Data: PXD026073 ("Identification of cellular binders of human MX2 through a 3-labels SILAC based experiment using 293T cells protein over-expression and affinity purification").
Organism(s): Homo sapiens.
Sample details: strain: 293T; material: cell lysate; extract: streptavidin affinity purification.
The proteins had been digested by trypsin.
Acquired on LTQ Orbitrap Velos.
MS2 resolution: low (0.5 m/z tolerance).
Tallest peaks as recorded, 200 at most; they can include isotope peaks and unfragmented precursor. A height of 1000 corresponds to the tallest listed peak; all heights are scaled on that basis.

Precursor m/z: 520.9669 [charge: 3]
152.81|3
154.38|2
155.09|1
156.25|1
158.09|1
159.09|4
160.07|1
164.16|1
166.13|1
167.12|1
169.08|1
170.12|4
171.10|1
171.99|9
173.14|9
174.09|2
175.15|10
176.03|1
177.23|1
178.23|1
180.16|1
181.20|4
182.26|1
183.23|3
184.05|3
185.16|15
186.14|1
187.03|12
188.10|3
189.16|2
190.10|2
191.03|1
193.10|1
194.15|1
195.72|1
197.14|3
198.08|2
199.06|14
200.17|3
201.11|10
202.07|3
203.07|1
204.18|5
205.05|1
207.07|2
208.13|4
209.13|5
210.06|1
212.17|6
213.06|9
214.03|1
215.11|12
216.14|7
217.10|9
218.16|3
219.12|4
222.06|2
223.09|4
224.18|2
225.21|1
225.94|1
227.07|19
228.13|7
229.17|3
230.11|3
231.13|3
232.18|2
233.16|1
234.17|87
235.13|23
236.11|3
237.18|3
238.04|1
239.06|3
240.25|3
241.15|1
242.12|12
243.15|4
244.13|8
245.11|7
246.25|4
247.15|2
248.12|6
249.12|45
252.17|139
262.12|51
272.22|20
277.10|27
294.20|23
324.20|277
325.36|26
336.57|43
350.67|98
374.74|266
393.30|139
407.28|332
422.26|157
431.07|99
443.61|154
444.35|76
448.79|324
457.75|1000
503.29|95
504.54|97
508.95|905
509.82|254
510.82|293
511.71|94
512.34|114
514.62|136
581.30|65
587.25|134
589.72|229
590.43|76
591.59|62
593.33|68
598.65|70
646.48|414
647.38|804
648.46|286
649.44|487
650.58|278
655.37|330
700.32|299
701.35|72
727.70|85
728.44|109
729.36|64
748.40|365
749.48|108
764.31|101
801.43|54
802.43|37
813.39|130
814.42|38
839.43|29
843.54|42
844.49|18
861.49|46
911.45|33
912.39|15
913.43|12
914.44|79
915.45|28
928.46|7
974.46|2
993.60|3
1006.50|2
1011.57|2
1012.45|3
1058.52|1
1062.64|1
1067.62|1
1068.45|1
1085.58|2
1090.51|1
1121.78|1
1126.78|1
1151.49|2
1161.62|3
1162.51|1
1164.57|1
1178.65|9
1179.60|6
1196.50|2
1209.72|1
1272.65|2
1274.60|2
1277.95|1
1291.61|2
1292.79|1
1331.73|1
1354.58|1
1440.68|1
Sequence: QR(+10)YEILTPNAIPK(+8)
Posterior probability: 0.99
Close rivals: n/a
Modified residues: a heavy SILAC label on R2 and a heavy SILAC label on K13; Elemental formula: C58[13C]12H115N13[15N]6O20; Theoretical neutral mass: 1559.8790 Da; Mass error: -0.1 ppm; Cleavages seen: 6 of 12; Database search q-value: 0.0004; Neutral mass: 1559.879 Da; Residues the ladder does not order: Q1-E4, P8-A10, P12-K13
Matched peaks: 252.17 y2, 647.38 y6, 324.20 y6^2, 748.40 y7, 374.74 y7^2, 861.49 y8, 431.07 y8^2, 587.25 b4, 294.20 b4^2, 700.32 b5, 350.67 b5^2, 813.39 b6, 407.28 b6^2, 914.44 b7, 457.75 b7^2, 598.65 b10^2, 655.37 b11^2, 234.17 y2-18, 843.54 y8-18, 422.26 y8-18^2, 277.10 b2-18, 448.79 b7-18^2, 589.72 b10-18^2, 646.48 b11-18^2, 648.46 y6 isotope, 701.35 b5 isotope, 749.48 y7 isotope, 814.42 b6 isotope, 844.49 y8-18 isotope, 915.45 b7 isotope